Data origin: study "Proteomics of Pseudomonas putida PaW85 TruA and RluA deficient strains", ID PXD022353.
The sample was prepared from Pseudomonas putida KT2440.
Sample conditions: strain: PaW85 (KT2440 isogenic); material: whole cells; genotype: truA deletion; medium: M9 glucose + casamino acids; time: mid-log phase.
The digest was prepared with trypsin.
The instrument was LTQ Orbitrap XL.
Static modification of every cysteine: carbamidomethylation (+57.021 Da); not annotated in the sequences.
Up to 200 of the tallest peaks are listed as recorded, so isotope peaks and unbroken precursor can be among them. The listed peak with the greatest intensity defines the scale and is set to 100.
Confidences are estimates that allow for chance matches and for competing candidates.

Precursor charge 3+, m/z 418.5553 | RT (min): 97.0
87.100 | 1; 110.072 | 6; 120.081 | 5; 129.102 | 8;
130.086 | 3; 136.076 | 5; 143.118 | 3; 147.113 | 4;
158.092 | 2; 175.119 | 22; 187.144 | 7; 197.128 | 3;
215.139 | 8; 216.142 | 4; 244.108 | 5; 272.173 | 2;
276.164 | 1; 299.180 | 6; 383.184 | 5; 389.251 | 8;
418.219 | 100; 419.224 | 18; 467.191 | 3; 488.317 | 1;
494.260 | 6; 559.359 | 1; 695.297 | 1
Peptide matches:
1. HAEEIDAVLTR (near certain, 99%)
Modifications: none; Chemical formula: C53H88N16O19; Precursor error: +2.3 ppm; Intensity explained: 19%; Bond coverage: 6 of 10; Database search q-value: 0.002; Protein: D-isomer specific 2-hydroxyacid dehydrogenase family protein (PP_4316, Q88EY4); Protein positions: 42-52; Organism: Pseudomonas putida; Order taken from the database: H1-E4, I5-D6
What each peak is: 175.119 -> y1, 276.164 -> y2, 389.251 -> y3, 488.317 -> y4, 559.359 -> y5, 467.191 -> b4, 695.297 -> b6, 158.092 -> y1-NH3, 110.072 -> immonium H